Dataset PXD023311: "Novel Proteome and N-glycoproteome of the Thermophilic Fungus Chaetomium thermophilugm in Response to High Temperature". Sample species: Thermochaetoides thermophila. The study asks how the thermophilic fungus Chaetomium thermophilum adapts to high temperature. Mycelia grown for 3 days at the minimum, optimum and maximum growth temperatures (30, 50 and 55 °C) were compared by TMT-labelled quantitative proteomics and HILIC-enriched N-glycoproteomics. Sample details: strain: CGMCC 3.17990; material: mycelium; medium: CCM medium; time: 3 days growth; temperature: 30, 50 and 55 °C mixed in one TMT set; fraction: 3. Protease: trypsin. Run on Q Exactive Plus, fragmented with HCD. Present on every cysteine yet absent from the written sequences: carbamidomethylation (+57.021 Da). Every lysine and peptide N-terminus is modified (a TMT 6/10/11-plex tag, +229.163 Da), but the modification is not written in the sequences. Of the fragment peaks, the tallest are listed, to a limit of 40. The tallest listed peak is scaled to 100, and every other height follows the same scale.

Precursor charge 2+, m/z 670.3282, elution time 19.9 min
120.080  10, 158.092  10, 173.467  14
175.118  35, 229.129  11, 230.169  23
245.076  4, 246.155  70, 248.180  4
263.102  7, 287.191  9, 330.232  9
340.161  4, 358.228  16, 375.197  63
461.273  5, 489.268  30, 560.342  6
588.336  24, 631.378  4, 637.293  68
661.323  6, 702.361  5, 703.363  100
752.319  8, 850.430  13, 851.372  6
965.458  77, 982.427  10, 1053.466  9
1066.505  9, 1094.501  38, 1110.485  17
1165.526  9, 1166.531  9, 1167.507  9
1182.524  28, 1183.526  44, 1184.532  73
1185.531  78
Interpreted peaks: F immonium 120.080, y1-NH3 158.092, y1 175.118, y2-NH3 229.129, intact tag 230.169, internal DE 245.076, y2 246.155, internal DF 263.102, b1 287.191, a2 330.232, b2 358.228, y3 375.197, a3 461.273, b3 489.268, a4 560.342, b4 588.336, y5 637.293, p-H2O++ 661.323, b5 703.363, y6 752.319, b6 850.430, b7 965.458, y8 982.427, y9 1053.466, a8 1066.505, b8 1094.501
First choice: GAMVDFDEAR
P(correct): 99%
Modified residues: only the fixed ones
Formula: C54[13C]4H91N14[15N]O19S
Calculated monoisotopic mass: 1338.6441 Da
Bond coverage: 9 of 9
From protein: Eukaryotic translation initiation factor 3 subunit A (TIF32, G0SHB1)
Position in protein: 359-368
Organism: Chaetomium thermophilum
Precursor neutral mass: 1338.642 Da
Stretches of unproven order: none